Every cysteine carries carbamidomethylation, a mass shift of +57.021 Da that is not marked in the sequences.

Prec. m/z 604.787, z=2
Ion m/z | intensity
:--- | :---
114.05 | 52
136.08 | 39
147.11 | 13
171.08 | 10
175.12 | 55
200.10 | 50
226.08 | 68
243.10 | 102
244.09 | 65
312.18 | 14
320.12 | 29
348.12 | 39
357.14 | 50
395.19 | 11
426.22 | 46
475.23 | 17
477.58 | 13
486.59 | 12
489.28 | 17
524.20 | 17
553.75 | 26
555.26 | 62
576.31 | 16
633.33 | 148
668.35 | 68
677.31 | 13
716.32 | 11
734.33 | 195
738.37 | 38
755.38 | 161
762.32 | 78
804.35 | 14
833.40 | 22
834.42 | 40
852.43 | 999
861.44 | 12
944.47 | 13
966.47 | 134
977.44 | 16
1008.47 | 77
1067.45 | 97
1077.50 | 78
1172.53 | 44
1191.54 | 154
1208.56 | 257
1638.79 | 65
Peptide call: (ac)-AENPSLENHR - 0.99
PTMs: acetylation on the N-terminus
Elemental formula: C49H77N17O19
Calculated mass: 1207.5582 Da
Backbone bonds with an ion: 9 of 9
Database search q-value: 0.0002
Source protein: Importin subunit alpha-4 (KPNA3, O00505)
Neutral mass: 1207.559 Da
Order taken from the database: none
Fragment ions: 175.12 [y1]; 312.18 [y2]; 426.22 [y3]; 555.26 [y4]; 668.35 [y5]; 755.38 [y6]; 852.43 [y7]; 966.47 [y8]; 114.05 [b1]; 243.10 [b2]; 357.14 [b3]; 834.42 [y7-H2O]; 475.23 [y8-NH3²⁺]; 1077.50 [y9-H2O]; 524.20 [b5-NH3]; 1208.56 [prec]; 226.08 [internal-EN-H2O]; 244.09 [internal-EN]

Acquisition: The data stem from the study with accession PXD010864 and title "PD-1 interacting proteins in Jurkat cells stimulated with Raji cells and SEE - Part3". Derived from Homo sapiens. Experimental condition: strain: Jurkat T cells with Raji B cells; material: cell lysate; extract: Strep-Tactin affinity purification of PD-1 complexes. Proteins were proteolysed with trypsin. Measurements were performed with Orbitrap Fusion Lumos as the instrument. Note that fragments of known charge are reported as if singly charged.